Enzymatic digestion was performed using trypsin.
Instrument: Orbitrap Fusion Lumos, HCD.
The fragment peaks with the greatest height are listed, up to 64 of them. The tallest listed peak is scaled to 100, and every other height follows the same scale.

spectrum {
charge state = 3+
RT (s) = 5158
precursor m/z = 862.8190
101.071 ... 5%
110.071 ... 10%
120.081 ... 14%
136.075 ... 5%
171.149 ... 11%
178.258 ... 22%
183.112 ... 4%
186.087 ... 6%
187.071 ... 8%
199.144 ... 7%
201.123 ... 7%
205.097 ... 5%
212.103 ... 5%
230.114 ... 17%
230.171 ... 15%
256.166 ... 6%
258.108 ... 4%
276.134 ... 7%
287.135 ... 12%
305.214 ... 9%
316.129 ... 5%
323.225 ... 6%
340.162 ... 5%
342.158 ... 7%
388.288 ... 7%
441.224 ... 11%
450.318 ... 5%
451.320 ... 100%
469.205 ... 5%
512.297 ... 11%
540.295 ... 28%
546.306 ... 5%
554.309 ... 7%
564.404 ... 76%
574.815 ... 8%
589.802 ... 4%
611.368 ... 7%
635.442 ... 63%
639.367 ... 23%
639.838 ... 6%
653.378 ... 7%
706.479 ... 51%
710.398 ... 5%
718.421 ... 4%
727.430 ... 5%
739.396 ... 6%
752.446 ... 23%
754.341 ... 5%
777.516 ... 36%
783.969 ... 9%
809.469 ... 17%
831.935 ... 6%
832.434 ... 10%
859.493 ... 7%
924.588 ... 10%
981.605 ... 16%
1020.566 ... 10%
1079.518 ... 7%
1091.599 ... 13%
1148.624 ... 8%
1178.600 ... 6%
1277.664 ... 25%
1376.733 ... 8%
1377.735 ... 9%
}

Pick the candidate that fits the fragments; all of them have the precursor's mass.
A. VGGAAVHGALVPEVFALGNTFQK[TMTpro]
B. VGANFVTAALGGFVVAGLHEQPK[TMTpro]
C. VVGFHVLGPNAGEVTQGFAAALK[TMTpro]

Option C, VVGFHVLGPNAGEVTQGFAAALK[TMTpro]. The b and y ion matches total 1 for A, 1 for B and 22 for C.

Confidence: 99%
Marked peaks:
y1	451.320
y2	564.404
y3	635.442
y4	706.479
y5	777.516
y6	924.588
y7	981.605
b2	199.144
b3	256.166
b5	540.295
b6	639.367
b7	752.446
b8	809.469
b10	1020.566
b11	1091.599
b11^2	546.306
b12	1148.624
b12^2	574.815
b13	1277.664
b14	1376.733
b15^2	739.396
b17^2	831.935
a2	171.149
a5	512.297
a6	611.368
VT-H2O internal	183.112
NA internal	186.087
GE internal	187.071
VT internal	201.123
GF internal	205.097
PN internal	212.103
TQ internal	230.114
AGE internal	258.108
GFA internal	276.134
TQG internal	287.135
GPNA internal	340.162
GFH internal	342.158
VGFH internal	441.224
PNAGE internal	469.205
Q immonium	101.071
H immonium	110.071
F immonium	120.081
whole tag	305.214
b17^2 13C	832.434
b14 13C	1377.735